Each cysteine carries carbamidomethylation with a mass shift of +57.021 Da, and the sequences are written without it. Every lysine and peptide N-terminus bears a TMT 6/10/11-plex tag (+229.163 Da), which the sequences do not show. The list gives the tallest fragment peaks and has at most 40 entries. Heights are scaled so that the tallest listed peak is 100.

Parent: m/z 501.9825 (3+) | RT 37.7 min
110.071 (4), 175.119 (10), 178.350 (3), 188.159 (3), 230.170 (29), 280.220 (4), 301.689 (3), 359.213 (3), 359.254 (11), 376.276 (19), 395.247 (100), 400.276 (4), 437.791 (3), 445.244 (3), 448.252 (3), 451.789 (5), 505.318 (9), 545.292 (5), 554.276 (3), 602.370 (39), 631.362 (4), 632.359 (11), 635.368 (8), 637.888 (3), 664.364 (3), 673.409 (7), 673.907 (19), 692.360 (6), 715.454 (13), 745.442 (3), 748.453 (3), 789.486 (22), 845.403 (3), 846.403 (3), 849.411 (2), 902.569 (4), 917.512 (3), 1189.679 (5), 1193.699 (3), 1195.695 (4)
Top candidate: KSDIPEK
ID confidence: 0.99
Modifications: only the fixed ones; Formula: C59[13C]12H121N12[15N]3O19; Calculated mass: 1502.9277 Da; Matched intensity: 63%; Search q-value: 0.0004; Observed mass: 1502.926 Da; Order not fixed by the main ion series: S2-D3
Marked peaks:
| m/z | ion |
|---|---|
| 230.170 | cleaved tag |
| 301.689 | y3²⁺ |
| 376.276 | y1 |
| 395.247 | b3²⁺ |
| 451.789 | b4²⁺ |
| 505.318 | y2 |
| 602.370 | y3 |
| 715.454 | y4 |
| 789.486 | b3 |
| 902.569 | b4 |
| 917.512 | y6 |

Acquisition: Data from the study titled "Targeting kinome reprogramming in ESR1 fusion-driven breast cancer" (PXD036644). The study covers Homo sapiens and Mus musculus. Sample conditions: material: patient-derived xenograft tumor; clinical group: ER-positive breast cancer; fraction: 04. The enzyme used for digestion was trypsin. MS2 spectra: HCD, acquired on LTQ Orbitrap.